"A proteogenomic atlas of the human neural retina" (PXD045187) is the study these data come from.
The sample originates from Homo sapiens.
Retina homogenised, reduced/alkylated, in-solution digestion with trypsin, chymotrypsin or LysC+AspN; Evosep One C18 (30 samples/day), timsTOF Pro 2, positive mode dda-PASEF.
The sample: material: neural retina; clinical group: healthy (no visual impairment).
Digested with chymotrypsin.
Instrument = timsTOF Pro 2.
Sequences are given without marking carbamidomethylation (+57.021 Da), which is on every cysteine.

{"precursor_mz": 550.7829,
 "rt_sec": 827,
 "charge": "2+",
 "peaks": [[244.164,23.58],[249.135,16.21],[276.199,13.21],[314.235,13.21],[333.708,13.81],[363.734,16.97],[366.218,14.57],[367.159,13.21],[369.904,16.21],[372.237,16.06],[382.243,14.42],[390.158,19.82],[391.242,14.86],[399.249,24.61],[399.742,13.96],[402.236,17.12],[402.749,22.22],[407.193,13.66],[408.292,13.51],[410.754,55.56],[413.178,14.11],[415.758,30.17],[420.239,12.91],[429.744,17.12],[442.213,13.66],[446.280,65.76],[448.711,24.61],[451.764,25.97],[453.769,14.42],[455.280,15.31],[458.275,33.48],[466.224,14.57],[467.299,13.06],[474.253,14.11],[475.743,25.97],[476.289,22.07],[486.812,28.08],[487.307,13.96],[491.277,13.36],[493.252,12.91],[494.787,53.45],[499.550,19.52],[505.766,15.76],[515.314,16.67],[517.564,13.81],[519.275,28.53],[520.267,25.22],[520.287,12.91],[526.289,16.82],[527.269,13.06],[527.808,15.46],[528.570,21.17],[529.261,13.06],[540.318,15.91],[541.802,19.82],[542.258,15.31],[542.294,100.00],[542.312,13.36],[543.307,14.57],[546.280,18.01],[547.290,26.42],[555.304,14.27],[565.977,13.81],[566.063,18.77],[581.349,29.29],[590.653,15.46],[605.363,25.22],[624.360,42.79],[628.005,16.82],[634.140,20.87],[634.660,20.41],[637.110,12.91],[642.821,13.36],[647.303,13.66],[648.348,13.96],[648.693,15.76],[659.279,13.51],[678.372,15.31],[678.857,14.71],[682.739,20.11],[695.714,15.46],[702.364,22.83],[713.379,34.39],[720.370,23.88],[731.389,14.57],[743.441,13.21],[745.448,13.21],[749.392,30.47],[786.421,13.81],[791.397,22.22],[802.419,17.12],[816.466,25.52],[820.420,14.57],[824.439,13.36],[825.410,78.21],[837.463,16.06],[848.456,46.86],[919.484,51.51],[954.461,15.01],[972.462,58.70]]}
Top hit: KFEDKTVAY
How sure: 0.99
Formula: C51H77N11O16
Theoretical neutral mass: 1099.5550 Da
Precursor error: -3.4 ppm
Explained intensity: 20%
Bond coverage: 7 of 8
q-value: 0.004
Protein match: Protein disulfide-isomerase A3 (PDIA3, P30101)
Location: 214-222
Taxon: Homo sapiens
Observed mass: 1099.551 Da
Peptide ends: one end was not made by the enzyme
What each peak is: b4 520.267, prec-H2O 2+ 541.802, prec-NH3 2+ 542.258, prec-H2O 2+ iso1 542.312, y5 581.349, b5 648.348, y6-H2O 678.372, b6-H2O 731.389, b6 749.392, y7 825.410, b7 848.456, b8 919.484, y8-H2O 954.461, y8 972.462